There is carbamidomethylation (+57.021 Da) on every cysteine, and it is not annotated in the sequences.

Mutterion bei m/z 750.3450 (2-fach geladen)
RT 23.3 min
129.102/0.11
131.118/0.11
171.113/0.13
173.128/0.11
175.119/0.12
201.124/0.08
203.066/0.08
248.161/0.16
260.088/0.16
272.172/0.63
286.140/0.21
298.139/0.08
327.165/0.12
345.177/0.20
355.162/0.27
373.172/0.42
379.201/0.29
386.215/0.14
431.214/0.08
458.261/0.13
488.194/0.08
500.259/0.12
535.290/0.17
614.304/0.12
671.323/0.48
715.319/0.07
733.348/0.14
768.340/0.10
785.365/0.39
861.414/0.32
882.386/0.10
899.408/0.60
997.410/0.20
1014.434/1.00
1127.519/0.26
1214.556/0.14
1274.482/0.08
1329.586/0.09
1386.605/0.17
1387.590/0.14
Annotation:
b2 171.113
internal SL-CO 173.128
y1 175.119
internal SL 201.124
internal DS 203.066
internal GDS 260.088
y2 272.172
b3 286.140
a4 345.177
b4-H2O 355.162
b4 373.172
y3 386.215
y4 500.259
y5 614.304
y6 671.323
y7-NH3 768.340
y7 785.365
y8-NH3 882.386
y8 899.408
y9-NH3 997.410
y9 1014.434
y10 1127.519
y11 1214.556
y12 1329.586
y13 1386.605
Proposed sequence: IGDSLDNNGNNNPR [75%]

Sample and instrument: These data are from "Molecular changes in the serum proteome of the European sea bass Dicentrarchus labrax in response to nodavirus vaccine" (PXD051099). Derived from Dicentrarchus labrax. Proteins were subjected to digestion with trypsin. Spectrometer: Orbitrap Exploris 480.